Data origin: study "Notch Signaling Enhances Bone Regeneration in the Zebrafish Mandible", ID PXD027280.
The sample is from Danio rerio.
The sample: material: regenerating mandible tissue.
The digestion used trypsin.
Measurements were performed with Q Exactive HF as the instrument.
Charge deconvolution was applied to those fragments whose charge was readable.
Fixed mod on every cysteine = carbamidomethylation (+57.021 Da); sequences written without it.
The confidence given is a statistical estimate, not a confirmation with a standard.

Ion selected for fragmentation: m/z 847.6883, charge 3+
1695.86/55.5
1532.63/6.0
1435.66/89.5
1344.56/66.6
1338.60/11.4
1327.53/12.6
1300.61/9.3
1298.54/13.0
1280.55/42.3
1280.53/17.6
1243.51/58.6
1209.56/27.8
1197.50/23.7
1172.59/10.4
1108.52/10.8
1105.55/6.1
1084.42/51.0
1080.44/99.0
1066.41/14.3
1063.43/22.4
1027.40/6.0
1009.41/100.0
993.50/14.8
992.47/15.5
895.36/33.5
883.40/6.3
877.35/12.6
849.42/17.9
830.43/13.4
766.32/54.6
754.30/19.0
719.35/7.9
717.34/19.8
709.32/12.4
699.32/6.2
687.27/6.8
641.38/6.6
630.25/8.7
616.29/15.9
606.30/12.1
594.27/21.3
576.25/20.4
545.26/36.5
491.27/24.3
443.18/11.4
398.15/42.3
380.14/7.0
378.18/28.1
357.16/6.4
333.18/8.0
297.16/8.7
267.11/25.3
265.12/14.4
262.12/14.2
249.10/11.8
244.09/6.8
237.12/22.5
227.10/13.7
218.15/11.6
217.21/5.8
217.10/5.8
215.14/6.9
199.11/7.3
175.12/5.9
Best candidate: EHMPVCGTDGITYANECDLCAK, very strong
PTMs: only the fixed ones
Formula: C103H161N29O38S4
Precursor mass error: -0.4 ppm
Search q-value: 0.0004
Protein match: Serine peptidase inhibitor, Kazal type 2, tandem duplicate 5 (spink2.5, A0A0R4IF19)
Residues whose order the peaks leave open: E1-H2, P4-V5, G7-D9, C17-D18, A21-K22
What each peak is: 215.14 (int IT), 218.15 (y2), 237.12 (int TY-CO), 244.09 (int NE), 249.10 (b2-H2O), 265.12 (int TY), 267.11 (b2), 357.16 (int PVC), 378.18 (y3), 380.14 (b3-H2O), 398.15 (b3), 491.27 (y4), 594.27 (b5), 630.25 (int PVCGTD), 754.30 (b6), 766.32 (y6), 877.35 (y7-H2O), 895.36 (y7), 1009.41 (y8), 1027.40 (b9), 1063.43 (y9-NH3), 1066.41 (b10-H2O), 1080.44 (y9), 1084.42 (b10), 1197.50 (b11), 1243.51 (y10), 1280.55 (b12-H2O), 1298.54 (b12), 1327.53 (y11-NH3), 1344.56 (y11)